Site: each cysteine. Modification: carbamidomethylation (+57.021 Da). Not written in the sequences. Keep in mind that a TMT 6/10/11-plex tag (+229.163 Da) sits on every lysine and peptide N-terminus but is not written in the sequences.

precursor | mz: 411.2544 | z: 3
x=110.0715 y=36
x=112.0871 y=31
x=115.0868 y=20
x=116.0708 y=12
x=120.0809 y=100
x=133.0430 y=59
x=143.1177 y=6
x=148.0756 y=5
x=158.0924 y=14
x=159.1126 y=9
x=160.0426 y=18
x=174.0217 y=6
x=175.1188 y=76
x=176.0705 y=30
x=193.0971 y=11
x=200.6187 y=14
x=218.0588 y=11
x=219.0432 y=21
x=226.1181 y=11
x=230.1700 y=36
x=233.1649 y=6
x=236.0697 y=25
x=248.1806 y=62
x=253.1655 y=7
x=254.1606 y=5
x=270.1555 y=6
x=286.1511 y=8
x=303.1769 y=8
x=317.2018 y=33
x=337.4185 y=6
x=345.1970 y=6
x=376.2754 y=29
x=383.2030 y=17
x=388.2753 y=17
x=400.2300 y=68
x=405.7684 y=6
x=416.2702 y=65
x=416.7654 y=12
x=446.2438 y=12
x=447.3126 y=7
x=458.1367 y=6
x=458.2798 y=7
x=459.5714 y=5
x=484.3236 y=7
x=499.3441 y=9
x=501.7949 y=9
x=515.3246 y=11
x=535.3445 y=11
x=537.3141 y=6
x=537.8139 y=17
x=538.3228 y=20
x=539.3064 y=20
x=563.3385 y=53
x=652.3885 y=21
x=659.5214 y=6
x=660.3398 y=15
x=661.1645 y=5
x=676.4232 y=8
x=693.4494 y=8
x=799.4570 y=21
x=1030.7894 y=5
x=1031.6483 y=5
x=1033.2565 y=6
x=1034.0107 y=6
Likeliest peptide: SVFLRPQR (almost certain)
Elemental formula: C53[13C]4H95N16[15N]O13
Calculated monoisotopic mass: 1230.7400 Da
Protein match: Calponin-homology (CH) domain-containing protein (Lrch1, Q3UP01)
Location: 609-616
Observed mass: 1230.741 Da
Stretches of unproven order: none
Peaks accounted for:
y1 175.1188
y2 303.1769
y3 400.2300
y3++ 200.6187
y7++ 458.2798
b1 317.2018
b2 416.2702
b3 563.3385
b4 676.4232
b5++ 416.7654
y1-NH3 158.0924
y2-NH3 286.1511
y3-NH3 383.2030
y4-H2O 538.3228
y4-NH3 539.3064
y4-NH3++ 270.1555
y5-NH3 652.3885
y6-NH3 799.4570
a2 388.2753
a3 535.3445
int. PQ 226.1181
int. RP 254.1606
immonium R-NH3 112.0871
immonium F 120.0809
cleaved tag 230.1700

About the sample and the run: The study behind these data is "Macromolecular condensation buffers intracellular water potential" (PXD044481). Sample organism: Mus musculus. The sample: material: primary lung fibroblasts; tmt channels: control, hypoosmotic, hyperosmotic, low temperature, high temperature (duplicates) mixed in one run. Enzymatic digestion was performed using trypsin. Acquisition details: instrument Q Exactive, fragmentation HCD.